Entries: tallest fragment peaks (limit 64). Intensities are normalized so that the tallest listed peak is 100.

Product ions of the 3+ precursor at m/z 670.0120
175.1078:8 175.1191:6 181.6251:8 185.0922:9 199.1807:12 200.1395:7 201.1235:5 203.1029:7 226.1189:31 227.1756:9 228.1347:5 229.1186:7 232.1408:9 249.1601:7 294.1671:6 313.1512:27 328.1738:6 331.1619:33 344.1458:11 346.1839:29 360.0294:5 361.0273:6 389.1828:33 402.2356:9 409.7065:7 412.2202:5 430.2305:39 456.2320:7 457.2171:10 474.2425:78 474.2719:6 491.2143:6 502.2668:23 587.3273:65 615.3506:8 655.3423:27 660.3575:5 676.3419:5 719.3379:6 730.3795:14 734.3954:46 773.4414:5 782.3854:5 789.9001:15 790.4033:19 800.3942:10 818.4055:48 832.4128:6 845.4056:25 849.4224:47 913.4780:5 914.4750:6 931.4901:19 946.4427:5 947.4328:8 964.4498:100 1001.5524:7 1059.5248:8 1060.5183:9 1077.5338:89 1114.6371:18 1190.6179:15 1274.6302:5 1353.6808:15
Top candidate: TTQVPQYILDDFIQNGR
Confidence: 0.99
Mods: none
Error: +4.0 ppm
Matched intensity: 86%
Bonds covered: 14 of 16
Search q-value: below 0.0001
Order not fixed by the main ion series: P5-Q6
Peak assignments: 175.11 -> a2+, 175.12 -> y1+, 185.09 -> b2-H2O+, 200.14 -> internal-QV-CO, 201.12 -> internal-LD-CO, 203.10 -> b2+, 226.12 -> internal-PQ, 228.13 -> internal-QV, 229.12 -> internal-LD, 232.14 -> y2+, 294.17 -> y5++, 313.15 -> b3-H2O+, 328.17 -> y3-H2O+, 331.16 -> b3+, 344.15 -> internal-LDD, 346.18 -> y3+, 389.18 -> internal-PQY, 402.24 -> a4+, 412.22 -> b4-H2O+, 430.23 -> b4+, 456.23 -> y4-H2O+, 457.22 -> y4-NH3+, 474.24 -> y4+, 491.21 -> internal-LDDF, 502.27 -> internal-PQYI, 587.33 -> y5+, 615.35 -> internal-PQYIL, 655.34 -> b6+, 730.38 -> internal-PQYILD, 734.40 -> y6+, 789.90 -> y13++, 790.40 -> y13++ isotope, 800.39 -> b7-H2O+, 818.41 -> b7+, 849.42 -> y7+, 913.48 -> b8-H2O+, 914.48 -> b8-H2O+ isotope, 931.49 -> b8+, 946.44 -> y8-H2O+, 964.45 -> y8+, 1059.52 -> y9-H2O+, 1077.53 -> y9+, 1190.62 -> y10+, 1274.63 -> b11+, 1353.68 -> y11+
Looks chimeric with: IILDLISESPIK/2 at m/z 670.91, with 227.18 -> b2+, 660.36 -> y6+, 773.44 -> y7+, 1001.55 -> y9+, 1114.64 -> y10+

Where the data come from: Taxon: Cricetulus griseus. The sample: strain: CHO-K1GS (non-antibody producing); material: cell pellet; medium: CD FortiCHO with 4 mM L-glutamine; treatment: cycloheximide before harvest; dose: 100 µg/ml for 5 min; time: 96 h (exponential phase). For digestion, trypsin was used. Instrument: Orbitrap Eclipse, HCD.